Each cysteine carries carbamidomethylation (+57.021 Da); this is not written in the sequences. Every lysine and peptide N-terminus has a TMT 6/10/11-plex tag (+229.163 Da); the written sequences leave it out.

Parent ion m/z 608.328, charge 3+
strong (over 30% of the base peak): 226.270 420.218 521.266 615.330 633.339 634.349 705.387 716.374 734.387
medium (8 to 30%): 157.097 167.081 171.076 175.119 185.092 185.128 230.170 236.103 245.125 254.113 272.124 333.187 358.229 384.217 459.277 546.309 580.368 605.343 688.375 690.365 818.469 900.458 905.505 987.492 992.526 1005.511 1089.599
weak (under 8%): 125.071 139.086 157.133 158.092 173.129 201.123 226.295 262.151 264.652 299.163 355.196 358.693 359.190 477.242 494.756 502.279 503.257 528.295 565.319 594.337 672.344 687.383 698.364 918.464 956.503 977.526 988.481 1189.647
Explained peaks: 734.387 b5, 634.349 y6, 705.387 y7, 521.266 y5, 633.339 b4, 716.374 b5-H2O, 615.330 b4-H2O, 420.218 y4, 254.113 int. PSS-H2O, 987.492 b8-H2O, 546.309 b3, 175.119 y1, 358.229 b1, 905.505 y9, 167.081 int. PS-H2O, 1005.511 b8, 1089.599 y11, 992.526 y10, 185.092 int. PS, 818.469 y8, 157.097 int. PS-CO, 459.277 b2, 230.170 whole tag, 245.125 y2-NH3, 605.343 a4, 333.187 y3, 272.124 int. PSS, 900.458 b7-H2O, 185.128 int. LA, 173.129 int. SL-CO, 262.151 y2, 201.123 int. SL, 157.133 int. LA-CO, 988.481 b8-NH3, 503.257 y5-H2O, 158.092 y1-NH3, 918.464 b7, 528.295 b3-H2O, 359.190 int. SSLA, 687.383 y7-H2O
Likeliest peptide: QTSSTPSSLALTSASR, 99%
Modified residues: only the fixed ones
Matched intensity: 82%
Taxon: Homo sapiens
Order taken from the database: none

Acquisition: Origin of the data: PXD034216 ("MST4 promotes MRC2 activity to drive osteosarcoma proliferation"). Sample from Homo sapiens. The study examines how the kinase MST4 drives osteosarcoma cell proliferation. SaOS-2 osteosarcoma cells overexpressing MST4 were compared with empty-vector control cells (three dish replicates each) by TMT-labelled quantitative proteomics, with follow-up PRM validation and siRNA knockdown of candidate proteins. Digestion was done with trypsin. Spectra from Orbitrap Fusion, fragmentation method HCD.